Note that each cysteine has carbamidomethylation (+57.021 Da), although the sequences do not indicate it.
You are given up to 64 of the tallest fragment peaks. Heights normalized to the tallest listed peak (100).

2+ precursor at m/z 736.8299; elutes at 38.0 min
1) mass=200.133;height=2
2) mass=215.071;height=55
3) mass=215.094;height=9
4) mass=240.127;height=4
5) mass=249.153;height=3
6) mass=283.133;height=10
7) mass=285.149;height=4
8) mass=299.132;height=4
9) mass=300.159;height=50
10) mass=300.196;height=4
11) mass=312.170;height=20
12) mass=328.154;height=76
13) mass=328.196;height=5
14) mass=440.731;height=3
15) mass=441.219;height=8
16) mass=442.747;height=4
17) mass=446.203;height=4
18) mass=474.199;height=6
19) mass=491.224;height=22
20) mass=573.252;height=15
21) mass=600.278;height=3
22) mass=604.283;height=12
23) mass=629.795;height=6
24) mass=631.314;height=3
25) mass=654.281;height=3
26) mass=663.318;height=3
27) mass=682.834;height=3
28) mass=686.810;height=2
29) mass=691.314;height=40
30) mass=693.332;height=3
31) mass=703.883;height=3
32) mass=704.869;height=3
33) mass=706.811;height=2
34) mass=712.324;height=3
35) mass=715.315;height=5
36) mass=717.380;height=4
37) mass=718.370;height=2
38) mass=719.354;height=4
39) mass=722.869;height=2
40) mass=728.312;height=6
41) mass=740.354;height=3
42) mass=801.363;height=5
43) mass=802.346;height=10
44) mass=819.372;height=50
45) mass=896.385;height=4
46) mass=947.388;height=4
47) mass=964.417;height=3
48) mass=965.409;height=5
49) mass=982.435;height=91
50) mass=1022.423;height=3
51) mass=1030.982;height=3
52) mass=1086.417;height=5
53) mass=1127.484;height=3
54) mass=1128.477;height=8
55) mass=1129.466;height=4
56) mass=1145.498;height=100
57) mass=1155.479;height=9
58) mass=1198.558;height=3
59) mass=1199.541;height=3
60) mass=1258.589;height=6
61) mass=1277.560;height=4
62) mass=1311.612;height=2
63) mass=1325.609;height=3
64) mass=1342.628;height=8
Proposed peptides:
  [Carbamyl]-GNIYYQSYEHR (almost certain, 99%)
Calculated monoisotopic mass: 1471.6480 Da; Precursor error: -1.9 ppm; Share of listed intensity explained: 53%; Order not fixed by the main ion series: E9-R11
Identified fragments: y3 +EHR = 441.219; y4 +Y = 604.283; y5 +S = 691.314; y6 +Q = 819.372; y7 +Y = 982.435; y8 +Y = 1145.498; y8(2+) = 573.252; y9 +I = 1258.589; y9(2+) = 629.795; y10(2+) +N = 686.810; b4 = 491.224; b5 +Y = 654.281; y6-H2O = 801.363; y6-NH3 = 802.346; y7-H2O = 964.417; y7-NH3 = 965.409; y8-H2O = 1127.484; y8-NH3 = 1128.477; b4-NH3 = 474.199; prec-NH3(2+) = 728.312

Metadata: Derived from Homo sapiens. Conditions of this sample: strain: BT-474; material: cultured breast cancer cells; extract: full proteome, hydrophilic strong anion exchange fractionation; fraction: 22. The digestion used trypsin. Frag. method: HCD.